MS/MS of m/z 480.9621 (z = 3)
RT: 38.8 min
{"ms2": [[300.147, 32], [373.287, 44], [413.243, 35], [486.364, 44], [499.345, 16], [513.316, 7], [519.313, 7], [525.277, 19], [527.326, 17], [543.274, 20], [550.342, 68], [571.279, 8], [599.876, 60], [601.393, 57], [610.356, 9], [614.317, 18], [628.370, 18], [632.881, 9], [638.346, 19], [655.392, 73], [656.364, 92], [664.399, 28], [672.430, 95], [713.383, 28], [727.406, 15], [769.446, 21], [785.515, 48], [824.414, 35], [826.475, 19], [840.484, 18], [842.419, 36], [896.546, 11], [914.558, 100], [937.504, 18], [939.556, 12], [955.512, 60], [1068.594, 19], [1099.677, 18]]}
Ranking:
#1 LEVK(cam)EIADILLK - 0.90
Chemical formula: C66H117N15O20
Theoretical neutral mass: 1439.8599 Da
Mass error: +3.1 ppm
Bonds covered: 9 of 11
Residues whose order the peaks leave open: L10-K12
Fragment annotation:
| m/z | ion |
|---|---|
| 413.243 | internal IADI |
| 486.364 | y4 |
| 527.326 | b4 |
| 550.342 | y9++ |
| 599.876 | y10++ |
| 601.393 | y5 |
| 628.370 | a5 |
| 638.346 | b5-H2O |
| 656.364 | b5 |
| 664.399 | y11++ |
| 672.430 | y6 |
| 769.446 | b6 |
| 785.515 | y7 |
| 840.484 | b7 |
| 896.546 | y8-H2O |
| 914.558 | y8 |
| 937.504 | b8-H2O |
| 955.512 | b8 |
| 1068.594 | b9 |
| 1099.677 | y9 |

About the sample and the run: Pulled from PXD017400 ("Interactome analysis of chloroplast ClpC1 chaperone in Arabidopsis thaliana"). The sample was prepared from Arabidopsis thaliana. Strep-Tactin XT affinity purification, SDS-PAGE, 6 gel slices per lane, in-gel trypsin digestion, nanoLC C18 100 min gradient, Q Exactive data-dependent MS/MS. The sample: material: rosette leaf, StrepTactin affinity eluate. Proteins were subjected to digestion with trypsin. For these measurements the instrument was Q Exactive.